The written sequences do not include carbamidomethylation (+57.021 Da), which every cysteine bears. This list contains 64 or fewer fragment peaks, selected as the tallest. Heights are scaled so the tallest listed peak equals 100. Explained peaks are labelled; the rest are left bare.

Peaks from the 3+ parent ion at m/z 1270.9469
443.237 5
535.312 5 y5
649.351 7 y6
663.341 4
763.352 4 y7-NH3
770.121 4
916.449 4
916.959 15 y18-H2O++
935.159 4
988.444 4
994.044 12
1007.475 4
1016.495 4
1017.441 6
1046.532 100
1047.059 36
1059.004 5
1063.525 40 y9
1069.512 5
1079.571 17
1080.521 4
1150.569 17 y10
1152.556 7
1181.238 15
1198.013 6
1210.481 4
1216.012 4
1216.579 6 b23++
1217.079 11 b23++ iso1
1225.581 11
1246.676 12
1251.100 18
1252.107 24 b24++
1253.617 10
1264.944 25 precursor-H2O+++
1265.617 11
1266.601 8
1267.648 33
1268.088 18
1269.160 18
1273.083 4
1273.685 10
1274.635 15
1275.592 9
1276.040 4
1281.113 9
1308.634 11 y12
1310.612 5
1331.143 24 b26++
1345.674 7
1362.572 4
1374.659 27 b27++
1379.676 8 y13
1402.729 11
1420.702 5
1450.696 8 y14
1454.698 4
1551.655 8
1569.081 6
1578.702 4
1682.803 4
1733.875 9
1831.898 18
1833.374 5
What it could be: {"IIAGKPDDTEYEIIEGESESALAAGTSPWMNSSTLK": 0.60}

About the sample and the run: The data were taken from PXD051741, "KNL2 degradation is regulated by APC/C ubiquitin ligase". organism=Arabidopsis thaliana. Recorded for this sample: extract: IgG bead affinity purification, in-gel tryptic digest. Proteins were digested with trypsin. Spectra were acquired on maXis.